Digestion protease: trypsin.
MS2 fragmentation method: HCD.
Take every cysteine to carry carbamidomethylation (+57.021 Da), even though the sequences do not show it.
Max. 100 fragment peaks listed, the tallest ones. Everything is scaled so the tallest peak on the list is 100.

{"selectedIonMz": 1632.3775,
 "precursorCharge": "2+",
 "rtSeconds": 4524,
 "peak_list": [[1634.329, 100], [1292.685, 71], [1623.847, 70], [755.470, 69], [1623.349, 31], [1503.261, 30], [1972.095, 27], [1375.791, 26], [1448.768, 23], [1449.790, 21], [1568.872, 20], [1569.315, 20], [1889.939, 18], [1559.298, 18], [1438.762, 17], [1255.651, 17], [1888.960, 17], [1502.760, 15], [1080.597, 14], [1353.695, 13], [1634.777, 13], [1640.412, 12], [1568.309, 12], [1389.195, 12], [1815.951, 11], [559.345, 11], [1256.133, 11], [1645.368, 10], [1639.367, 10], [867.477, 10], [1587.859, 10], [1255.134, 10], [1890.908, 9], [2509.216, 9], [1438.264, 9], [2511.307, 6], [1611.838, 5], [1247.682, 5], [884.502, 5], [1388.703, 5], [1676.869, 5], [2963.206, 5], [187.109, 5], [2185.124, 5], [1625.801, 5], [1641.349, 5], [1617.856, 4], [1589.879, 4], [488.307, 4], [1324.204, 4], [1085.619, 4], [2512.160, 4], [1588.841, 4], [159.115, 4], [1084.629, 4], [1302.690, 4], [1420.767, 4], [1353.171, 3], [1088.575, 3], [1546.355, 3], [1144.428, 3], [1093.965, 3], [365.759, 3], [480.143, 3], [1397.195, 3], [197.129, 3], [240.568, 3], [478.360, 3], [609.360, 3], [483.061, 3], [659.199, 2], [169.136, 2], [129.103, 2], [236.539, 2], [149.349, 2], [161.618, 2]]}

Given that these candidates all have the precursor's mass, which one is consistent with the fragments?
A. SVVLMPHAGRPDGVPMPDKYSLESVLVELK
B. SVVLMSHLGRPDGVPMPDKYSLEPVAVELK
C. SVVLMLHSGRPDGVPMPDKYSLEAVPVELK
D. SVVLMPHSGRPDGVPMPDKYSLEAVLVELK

Candidate B, SVVLMSHLGRPDGVPMPDKYSLEPVAVELK.

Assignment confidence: firm
Assigned peaks: 488.31 is y4, 559.35 is y5, 755.47 is y7, 884.50 is y8, 1084.63 is y10, 1247.68 is y11, 1375.79 is y12, 1587.86 is y14, 1815.95 is y16, 1255.65 is y23^2, 1324.20 is y24^2, 1588.84 is y29^2, 187.11 is b2, 867.48 is b8, 1080.60 is b10, 1292.69 is b12, 1448.77 is b14, 1676.87 is b16, 1888.96 is b18, 2509.22 is b23, 1255.13 is b23^2, 1353.17 is b25^2, 1388.70 is b26^2, 1438.26 is b27^2, 1502.76 is b28^2, 1559.30 is b29^2, 129.10 is y1-18, 159.12 is a2, 1420.77 is a14, 1623.35 is parent-18^2, 1623.85 is parent-17^2, 197.13 is internal VP, 609.36 is internal PVAVEL, 1389.20 is b26^2 isotope, 1438.76 is b27^2 isotope, 1503.26 is b28^2 isotope